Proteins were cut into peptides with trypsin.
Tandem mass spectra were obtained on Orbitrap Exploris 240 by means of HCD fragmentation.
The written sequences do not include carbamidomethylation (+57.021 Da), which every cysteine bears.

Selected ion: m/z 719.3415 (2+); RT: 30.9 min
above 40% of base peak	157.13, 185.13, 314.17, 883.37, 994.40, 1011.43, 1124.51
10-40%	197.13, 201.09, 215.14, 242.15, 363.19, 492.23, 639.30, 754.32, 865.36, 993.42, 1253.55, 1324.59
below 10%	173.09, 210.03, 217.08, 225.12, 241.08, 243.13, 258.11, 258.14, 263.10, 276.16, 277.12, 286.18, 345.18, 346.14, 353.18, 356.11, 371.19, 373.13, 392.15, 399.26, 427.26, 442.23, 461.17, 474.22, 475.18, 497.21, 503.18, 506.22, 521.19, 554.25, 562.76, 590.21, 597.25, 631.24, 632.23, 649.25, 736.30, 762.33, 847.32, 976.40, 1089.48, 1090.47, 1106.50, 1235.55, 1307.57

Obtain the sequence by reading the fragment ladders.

Charge 2+ and m/z 719.3415 put the neutral mass of the precursor at 1436.668 Da.

y fragments, read from the C-terminus, starting with one water and one proton (19.018):
y2 276.16: +257.14 = a gap that may be E + K, or R + T (this step gives no order)
y3 363.19: +87.03 = S
y4 492.23: +129.04 = E
y5 639.30: +147.07 = F
y6 754.32: +115.02 = D
y7 883.37: +129.05 = E
y8 1011.43: +128.06 = Q
y9 1124.51: +113.08 = L/I
y10 1253.55: +129.04 = E
y11 1324.59: +71.04 = A
End of the y ladder to MH+: 113.09 = L/I

Beginning at a proton (1.007), read the b ions from the N-terminus:
b2 185.13: +184.12 = a gap that may be A + L/I (this step gives no order)
b3 314.17: +129.04 = E
b4 427.26: +113.09 = L/I

From these steps alone: LAELQEDFES<gap 257.14>. Read L as L or I.

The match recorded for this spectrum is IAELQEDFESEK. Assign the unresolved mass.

- EK: calculated 257.138, observed 257.14
Whole peptide: calculated 1436.667 Da, measured 1436.668.

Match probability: 99%
Peak annotations:
a2: 157.13
int AE-CO: 173.09
b2: 185.13
int AE: 201.09
int EL-CO: 215.14
int ES: 217.08
int EL-H2O: 225.12
int LQ: 242.15
int EL: 243.13
int QE: 258.11
y2-H2O: 258.14
int DF: 263.10
y2: 276.16
int FE: 277.12
a3: 286.18
b3: 314.17
y3-H2O: 345.18
int ELQ-H2O: 353.18
y3: 363.19
int ELQ: 371.19
int QED: 373.13
int EDF: 392.15
a4: 399.26
b4: 427.26
int AELQ: 442.23
y4-H2O: 474.22
y4: 492.23
y8-H2O++: 497.21
y8++: 506.22
int EDFE: 521.19
y9-NH3++: 554.25
y9++: 562.76
y5: 639.30
y6: 754.32
y7-H2O: 865.36
y7: 883.37
y8-H2O: 993.42
y8-NH3: 994.40
y8: 1011.43
y9-H2O: 1106.50
y9: 1124.51
y10-H2O: 1235.55
y10: 1253.55
y11-NH3: 1307.57
y11: 1324.59